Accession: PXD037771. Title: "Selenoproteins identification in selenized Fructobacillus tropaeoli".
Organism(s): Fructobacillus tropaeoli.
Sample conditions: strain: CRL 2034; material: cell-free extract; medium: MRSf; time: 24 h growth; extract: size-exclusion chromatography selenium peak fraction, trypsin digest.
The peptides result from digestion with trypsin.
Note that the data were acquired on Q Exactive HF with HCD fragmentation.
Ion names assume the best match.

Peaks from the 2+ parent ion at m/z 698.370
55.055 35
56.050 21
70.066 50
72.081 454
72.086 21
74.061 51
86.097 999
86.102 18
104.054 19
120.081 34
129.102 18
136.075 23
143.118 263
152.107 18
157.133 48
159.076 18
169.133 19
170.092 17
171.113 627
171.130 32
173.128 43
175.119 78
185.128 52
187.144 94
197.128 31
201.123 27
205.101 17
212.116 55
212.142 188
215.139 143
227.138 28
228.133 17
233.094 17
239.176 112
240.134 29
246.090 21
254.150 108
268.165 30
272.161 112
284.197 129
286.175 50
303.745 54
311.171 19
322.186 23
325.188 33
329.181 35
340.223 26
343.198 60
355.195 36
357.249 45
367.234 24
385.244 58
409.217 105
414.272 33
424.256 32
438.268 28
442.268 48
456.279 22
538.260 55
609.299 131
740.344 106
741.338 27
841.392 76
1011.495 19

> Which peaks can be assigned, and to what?
- y1, 175.119
- y2, 322.186
- y3, 409.217
- y4, 538.260
- y5, 609.299
- y6, 740.344
- y7, 841.392
- y9, 1011.495
- b2, 171.113
- b3, 284.197
- b4, 385.244
- b5, 442.268
- b4-18, 367.234
- b5-18, 424.256
- a2, 143.118
- a4, 357.249
- a5, 414.272
- int AL-28, 157.133
- int TG, 159.076
- int AL, 185.128
- int LT-28, 187.144
- int LT-18, 197.128
- int TM-28, 205.101
- int LT, 215.139
- int TM, 233.094
- int LTG-18, 254.150
- int ALT-18, 268.165
- int LTG, 272.161
- int ALT, 286.175
- int ALTG, 343.198
- imm V, 72.081
- imm T, 74.061
- imm L/I, 86.097
- imm M, 104.054
- imm F, 120.081

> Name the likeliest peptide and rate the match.
VALTGLTMAESFR (confidence 99%)